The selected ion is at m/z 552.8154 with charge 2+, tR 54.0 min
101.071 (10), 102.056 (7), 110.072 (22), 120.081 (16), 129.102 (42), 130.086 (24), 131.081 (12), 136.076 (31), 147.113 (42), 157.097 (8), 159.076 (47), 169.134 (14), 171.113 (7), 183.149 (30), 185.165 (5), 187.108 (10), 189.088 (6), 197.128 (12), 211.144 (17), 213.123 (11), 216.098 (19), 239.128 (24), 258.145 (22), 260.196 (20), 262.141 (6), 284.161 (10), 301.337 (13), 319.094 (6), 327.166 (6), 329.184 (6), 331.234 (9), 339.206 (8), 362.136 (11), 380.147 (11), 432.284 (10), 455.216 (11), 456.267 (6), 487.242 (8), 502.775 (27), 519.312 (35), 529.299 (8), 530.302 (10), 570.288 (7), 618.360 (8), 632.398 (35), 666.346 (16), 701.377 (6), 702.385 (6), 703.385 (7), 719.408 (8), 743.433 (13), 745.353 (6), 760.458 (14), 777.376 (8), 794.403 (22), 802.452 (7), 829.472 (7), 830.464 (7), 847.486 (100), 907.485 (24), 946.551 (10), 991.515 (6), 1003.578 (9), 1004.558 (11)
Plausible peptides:
  TGVSQLSTALK: 99%
Calculated monoisotopic mass: 1103.6186 Da; Intensity explained: 53%; Protein match: HECT-type E3 ubiquitin transferase (Herc1, E9PZP8); Neutral mass: 1103.616 Da; Stretches of unproven order: none
Fragment ions: 101.07 immonium Q, 129.10 y(1)-18, 130.09 y(1)-17, 131.08 a(2), 147.11 y(1), 157.10 internal GV, 159.08 b(2), 187.11 internal VS, 189.09 internal ST, 216.10 internal SQ, 258.15 b(3), 260.20 y(2), 327.17 b(4)-18, 329.18 internal SQL, 331.23 y(3), 432.28 y(4), 519.31 y(5), 632.40 y(6), 743.43 y(7)-17, 760.46 y(7), 829.47 y(8)-18, 830.46 y(8)-17, 847.49 y(8), 946.55 y(9), 1003.58 y(10)

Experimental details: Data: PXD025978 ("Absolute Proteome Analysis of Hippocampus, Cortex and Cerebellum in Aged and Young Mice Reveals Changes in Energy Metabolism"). Source organism: Mus musculus. The sample: strain: C57BL/10J; extract: SDS lysate, MED FASP LysC and trypsin digest. Proteins were digested with trypsin. Precursors were fragmented using HCD; instrument: Q Exactive HF.